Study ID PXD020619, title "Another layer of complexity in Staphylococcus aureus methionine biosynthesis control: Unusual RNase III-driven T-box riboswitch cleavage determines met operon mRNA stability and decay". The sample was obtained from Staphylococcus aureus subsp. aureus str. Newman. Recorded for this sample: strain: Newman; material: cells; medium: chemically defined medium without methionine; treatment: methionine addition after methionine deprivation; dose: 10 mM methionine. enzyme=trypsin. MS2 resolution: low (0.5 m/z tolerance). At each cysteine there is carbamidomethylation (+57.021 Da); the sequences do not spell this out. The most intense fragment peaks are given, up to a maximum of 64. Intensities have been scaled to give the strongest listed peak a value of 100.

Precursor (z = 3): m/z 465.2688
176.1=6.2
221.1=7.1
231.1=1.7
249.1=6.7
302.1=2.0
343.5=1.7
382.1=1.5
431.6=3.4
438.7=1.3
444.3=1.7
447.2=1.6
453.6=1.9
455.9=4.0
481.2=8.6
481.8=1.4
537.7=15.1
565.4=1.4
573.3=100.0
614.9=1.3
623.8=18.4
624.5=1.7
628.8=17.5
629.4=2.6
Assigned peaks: 431.6 [y8^2+]; 481.2 [y9^2+]; 537.7 [y10^2+]; 573.3 [y11^2+]; 623.8 [y12^2+]; 249.1 [b2]; 302.1 [b3-18]; 221.1 [a2]
Match: FTALVVVGDK[Label:13C(6)15N(2)]NGR[Label:13C(6)15N(4)] (confidence 0.99)
Mods: a heavy SILAC label on K10 and a heavy SILAC label on R13
Molecular formula: C49[13C]12H102N12[15N]6O18
Monoisotopic mass: 1392.7844 Da
Precursor mass error: +0.1 ppm
Backbone bonds with an ion: 5 of 12
Protein match: Small ribosomal subunit protein uS5 (rpsE, A6QJ75)
Neutral mass: 1392.785 Da
Order not shown by the fragments: V6-R13